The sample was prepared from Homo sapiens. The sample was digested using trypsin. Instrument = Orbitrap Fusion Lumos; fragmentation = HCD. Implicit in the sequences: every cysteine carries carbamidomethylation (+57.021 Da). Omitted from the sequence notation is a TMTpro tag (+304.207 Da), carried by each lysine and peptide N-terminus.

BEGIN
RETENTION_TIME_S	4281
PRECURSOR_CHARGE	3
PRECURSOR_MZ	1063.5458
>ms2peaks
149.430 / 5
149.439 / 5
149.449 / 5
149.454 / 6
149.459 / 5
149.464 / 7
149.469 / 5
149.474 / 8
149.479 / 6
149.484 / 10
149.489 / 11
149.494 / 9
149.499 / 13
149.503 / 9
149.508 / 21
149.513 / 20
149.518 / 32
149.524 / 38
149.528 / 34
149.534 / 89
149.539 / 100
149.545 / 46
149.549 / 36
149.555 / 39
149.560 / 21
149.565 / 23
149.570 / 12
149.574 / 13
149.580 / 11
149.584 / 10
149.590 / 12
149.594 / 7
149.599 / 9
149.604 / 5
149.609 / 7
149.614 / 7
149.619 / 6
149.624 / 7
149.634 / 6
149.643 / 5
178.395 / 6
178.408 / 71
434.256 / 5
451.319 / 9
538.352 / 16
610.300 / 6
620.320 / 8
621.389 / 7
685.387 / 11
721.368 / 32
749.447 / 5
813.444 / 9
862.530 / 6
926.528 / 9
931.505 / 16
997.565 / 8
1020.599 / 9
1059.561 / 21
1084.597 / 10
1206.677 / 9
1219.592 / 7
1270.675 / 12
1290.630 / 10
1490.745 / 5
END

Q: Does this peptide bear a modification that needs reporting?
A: Yes, namely oxidation on M21.

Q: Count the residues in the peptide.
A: It contains 23 residues.

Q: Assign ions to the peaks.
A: 451.319 = y1 +K, 538.352 = y2 +S, 685.387 = y3 +M(ox), 813.444 = y4 +Q, 926.528 = y5 +L, 997.565 = y6 +A, 1084.597 = y7 +S, 1270.675 = y8 +W, 434.256 = b1 +E, 620.320 = b3 +GE, 721.368 = b4 +T, 931.505 = b6 +PL, 1059.561 = b7 +Q, 1219.592 = b8 +C, 1290.630 = b9 +A, 1490.745 = b11 +SL, 621.389 = y3-64, 749.447 = y4-64, 862.530 = y5-64, 1020.599 = y7-64, 1206.677 = y8-64

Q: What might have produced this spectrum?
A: EGETPLQCASLNSQVWSALQM(ox)SK
Posterior probability: 99%

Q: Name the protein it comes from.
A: Histone-lysine N-methyltransferase EHMT1 (EHMT1, Q9H9B1), residues 971 to 993.

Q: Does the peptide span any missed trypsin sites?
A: No missed sites.

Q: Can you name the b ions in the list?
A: b1, b3, b4, b6, b7, b8, b9 and b11.